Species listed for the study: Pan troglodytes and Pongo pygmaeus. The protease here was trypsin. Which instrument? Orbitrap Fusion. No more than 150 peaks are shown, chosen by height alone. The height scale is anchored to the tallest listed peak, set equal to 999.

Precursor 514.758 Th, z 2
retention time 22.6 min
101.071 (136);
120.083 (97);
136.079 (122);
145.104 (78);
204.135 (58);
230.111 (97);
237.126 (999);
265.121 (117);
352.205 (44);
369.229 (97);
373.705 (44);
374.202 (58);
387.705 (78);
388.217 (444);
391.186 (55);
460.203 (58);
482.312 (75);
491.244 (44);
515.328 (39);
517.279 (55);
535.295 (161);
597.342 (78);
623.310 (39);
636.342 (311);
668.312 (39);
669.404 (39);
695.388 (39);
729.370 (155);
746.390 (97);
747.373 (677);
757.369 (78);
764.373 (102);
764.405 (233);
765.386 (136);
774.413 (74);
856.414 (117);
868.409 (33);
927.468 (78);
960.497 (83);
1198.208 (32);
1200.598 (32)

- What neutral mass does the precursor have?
  By the relation M = (m/z − 1.00728) × 2, M is 1027.501 Da.

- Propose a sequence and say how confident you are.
    TYQTFPSGK | 0.99

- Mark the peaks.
  y2 +GK 204.14, y4 +PS 388.22, y5 +F 535.30, y6 +T 636.34, y7 +Q 764.41, y8 +Y 927.47, b2 +TY 265.12, y5-H2O 517.28, y7-H2O 746.39, y7-NH3 747.37, y7-H2O 2+ 373.71, a2 237.13, imm. Q 101.07, imm. F 120.08, imm. Y 136.08
Another precursor seems to contribute: TAVC[Carbamidomethyl]DIPPR [z=2] - y3 369.23, y4 482.31, y5 597.34, y6 757.37